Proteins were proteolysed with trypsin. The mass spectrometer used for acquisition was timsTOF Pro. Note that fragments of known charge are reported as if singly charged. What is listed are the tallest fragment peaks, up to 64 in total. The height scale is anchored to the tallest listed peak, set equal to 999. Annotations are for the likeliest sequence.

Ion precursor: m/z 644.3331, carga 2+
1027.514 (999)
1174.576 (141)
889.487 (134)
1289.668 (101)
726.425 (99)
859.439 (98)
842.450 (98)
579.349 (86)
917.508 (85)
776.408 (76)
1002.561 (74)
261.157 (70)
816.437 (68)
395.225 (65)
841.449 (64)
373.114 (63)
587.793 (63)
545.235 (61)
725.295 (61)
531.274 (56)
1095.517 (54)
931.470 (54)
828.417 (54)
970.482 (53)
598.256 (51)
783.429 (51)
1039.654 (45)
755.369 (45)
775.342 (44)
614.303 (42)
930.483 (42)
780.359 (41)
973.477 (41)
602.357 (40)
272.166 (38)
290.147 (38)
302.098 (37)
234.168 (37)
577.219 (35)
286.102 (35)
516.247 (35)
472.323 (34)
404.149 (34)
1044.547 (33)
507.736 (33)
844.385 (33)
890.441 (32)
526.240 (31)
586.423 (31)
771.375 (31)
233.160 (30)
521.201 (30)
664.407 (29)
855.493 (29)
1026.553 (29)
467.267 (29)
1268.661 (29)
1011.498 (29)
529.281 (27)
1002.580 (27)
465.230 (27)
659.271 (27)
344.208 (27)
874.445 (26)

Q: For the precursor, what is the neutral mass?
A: The calculation (m/z − 1.00728) × 2 returns 1286.652 Da.

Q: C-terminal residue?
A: Lysine, symbol K.

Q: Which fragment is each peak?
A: 395.225: y3 +TFK | 579.349: y5 +IA | 726.425: y6 +F | 841.449: y7 +D | 970.482: y8 +E | 1027.514: y9 +G | 1174.576: y10 +F | 587.793: y10^2 | 261.157: b2 +IF | 233.160: a2 | 302.098: int. GED

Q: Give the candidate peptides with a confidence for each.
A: IFGEDFIATFK, probability 0.99

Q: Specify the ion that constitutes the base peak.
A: m/z 1027.514 = y9; the last 9 residues (GEDFIATFK), charge 1+.